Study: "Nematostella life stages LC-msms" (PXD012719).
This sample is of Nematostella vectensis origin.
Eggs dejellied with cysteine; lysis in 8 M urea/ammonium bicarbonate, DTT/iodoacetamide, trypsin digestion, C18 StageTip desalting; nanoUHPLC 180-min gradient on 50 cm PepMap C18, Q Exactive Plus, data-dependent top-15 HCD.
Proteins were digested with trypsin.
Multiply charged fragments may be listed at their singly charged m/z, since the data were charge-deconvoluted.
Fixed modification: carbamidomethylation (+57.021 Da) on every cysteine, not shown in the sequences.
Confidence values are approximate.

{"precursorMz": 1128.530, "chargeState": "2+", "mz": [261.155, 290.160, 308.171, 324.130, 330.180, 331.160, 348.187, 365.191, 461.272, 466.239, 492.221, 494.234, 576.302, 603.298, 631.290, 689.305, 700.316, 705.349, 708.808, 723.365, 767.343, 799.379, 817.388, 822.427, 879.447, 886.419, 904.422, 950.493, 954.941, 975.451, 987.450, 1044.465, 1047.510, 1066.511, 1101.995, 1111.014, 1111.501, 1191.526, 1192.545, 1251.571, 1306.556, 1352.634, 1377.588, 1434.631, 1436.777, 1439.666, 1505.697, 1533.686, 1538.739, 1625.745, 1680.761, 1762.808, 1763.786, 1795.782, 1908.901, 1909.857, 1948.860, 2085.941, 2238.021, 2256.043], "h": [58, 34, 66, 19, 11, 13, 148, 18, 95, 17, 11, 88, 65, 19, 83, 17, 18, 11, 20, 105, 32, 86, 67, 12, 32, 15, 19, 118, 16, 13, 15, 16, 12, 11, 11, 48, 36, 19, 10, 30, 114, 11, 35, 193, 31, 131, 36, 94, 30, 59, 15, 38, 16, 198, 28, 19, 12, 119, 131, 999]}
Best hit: GIHGEHSVSTGEDAGVFDISNK, 99%
Mods: none
Calculated monoisotopic mass: 2255.0455 Da
Intensity explained: 91%
Cleavages seen: 18 of 21
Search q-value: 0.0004
Ion assignments: y2 +NK 261.16 | y3 +S 348.19 | y4 +I 461.27 | y5 +D 576.30 | y6 +F 723.37 | y7 +V 822.43 | y8 +G 879.45 | y9 +A 950.49 | y12 +GED 1251.57 | y13 +T 1352.63 | y14 +S 1439.67 | y15 +V 1538.74 | y16 +S 1625.75 | y17 +H 1762.81 | y19 +GE 1948.86 | y20 +H 2085.94 | b3 +GIH 308.17 | b4 +G 365.19 | b5 +E 494.23 | b6 +H 631.29 | b8 +SV 817.39 | b9 +S 904.42 | b12 +TGE 1191.53 | b13 +D 1306.56 | b14 +A 1377.59 | b14^2 689.31 | b15 +G 1434.63 | b16 +V 1533.69 | b16^2 767.34 | b17 +F 1680.76 | b18 +D 1795.78 | b19 +I 1908.90 | b19^2 954.94 | y3-H2O 330.18 | y3-NH3 331.16 | y6-H2O 705.35 | y10-H2O 1047.51 | b3-H2O 290.16 | b7-H2O 700.32 | b8-H2O 799.38 | b9-H2O 886.42 | b10-H2O 987.45 | b15-H2O^2 708.81 | a5 466.24 | a6 603.30 | a16 1505.70 | parent 2256.04 | int HGE 324.13